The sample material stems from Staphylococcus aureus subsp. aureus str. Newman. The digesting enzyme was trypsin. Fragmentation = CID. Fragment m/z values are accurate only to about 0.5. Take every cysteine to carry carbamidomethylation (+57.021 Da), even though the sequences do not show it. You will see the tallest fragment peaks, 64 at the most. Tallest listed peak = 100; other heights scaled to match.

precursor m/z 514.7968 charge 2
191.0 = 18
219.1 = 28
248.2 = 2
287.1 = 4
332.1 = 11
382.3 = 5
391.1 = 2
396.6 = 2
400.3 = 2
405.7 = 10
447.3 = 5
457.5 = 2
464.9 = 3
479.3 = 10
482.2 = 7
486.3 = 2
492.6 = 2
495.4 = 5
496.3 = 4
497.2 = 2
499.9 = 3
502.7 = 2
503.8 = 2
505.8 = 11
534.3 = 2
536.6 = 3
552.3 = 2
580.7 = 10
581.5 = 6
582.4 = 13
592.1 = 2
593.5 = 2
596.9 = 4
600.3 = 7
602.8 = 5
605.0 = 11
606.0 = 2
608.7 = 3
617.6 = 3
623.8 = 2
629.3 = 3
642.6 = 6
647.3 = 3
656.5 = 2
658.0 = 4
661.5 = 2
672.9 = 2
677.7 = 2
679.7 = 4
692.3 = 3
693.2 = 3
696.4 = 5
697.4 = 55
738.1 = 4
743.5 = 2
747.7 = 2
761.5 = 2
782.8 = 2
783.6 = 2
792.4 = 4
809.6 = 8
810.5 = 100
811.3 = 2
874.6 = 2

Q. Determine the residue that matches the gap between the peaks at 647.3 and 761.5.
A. Peak-to-peak difference 114.2; matches asparagine (N), residue mass 114.0.

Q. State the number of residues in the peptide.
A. 9 residues long.

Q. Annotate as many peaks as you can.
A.
m/z 191.0: a2
m/z 219.1: b2
m/z 248.2: y4^2+
m/z 332.1: b3
m/z 382.3: y3
m/z 405.7: y7^2+
m/z 447.3: b4
m/z 479.3: y8^2+
m/z 495.4: y4
m/z 505.8: precursor-H2O^2+
m/z 534.3: b5
m/z 582.4: y5
m/z 629.3: b6-H2O
m/z 647.3: b6
m/z 697.4: y6
m/z 761.5: b7
m/z 792.4: y7-H2O
m/z 810.5: y7
m/z 874.6: b8

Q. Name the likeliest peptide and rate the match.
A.
1) AFLDSLNIK[Label:13C(6)15N(2)] [0.99]